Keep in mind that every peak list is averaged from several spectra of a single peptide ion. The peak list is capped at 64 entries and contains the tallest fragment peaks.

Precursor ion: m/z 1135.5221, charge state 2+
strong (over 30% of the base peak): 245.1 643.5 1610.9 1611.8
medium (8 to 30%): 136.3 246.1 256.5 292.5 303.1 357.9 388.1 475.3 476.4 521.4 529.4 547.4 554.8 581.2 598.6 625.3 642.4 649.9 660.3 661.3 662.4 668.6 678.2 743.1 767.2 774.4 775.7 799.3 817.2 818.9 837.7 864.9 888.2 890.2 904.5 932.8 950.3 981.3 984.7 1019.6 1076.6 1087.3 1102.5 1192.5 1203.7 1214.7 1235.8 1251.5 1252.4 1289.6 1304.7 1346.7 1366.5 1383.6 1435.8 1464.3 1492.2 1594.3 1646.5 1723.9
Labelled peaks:
| m/z | ion |
|---|---|
| 475.3 | y4 |
| 661.3 | y5 +W |
| 774.4 | y6 +I |
| 1102.5 | y9 +SQI |
| 1251.5 | y10 +C(mmts) |
| 1610.9 | y13 +PFD |
| 1723.9 | y14 +L |
| 984.7 | y16^2 +PF |
| 303.1 | b3 +TNS |
| 547.4 | b5 +PF |
| 660.3 | b6 +L |
| 904.5 | b8 +PF |
| 1383.6 | b12 |
| 642.4 | b6-18 |
| 643.5 | b6-17 or y5-18 |
| 1366.5 | y11 or b12-17 |
| 1252.4 | y10 iso1 |
Top candidate: TNSPFLPFDC(mmts)SQIIWNDAR
Est. probability: 99%
Lower-ranked matches: n/a
Modifications: methylthio (MMTS) blocking on C10 | From protein: Putative membrane protein IgaA homolog (yrfF, P45800) | Protein positions: 416-434

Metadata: Sample species: Escherichia coli. The peptide ions were fragmented by HCD. Low-resolution MS/MS; allow 0.5 m/z on fragment masses.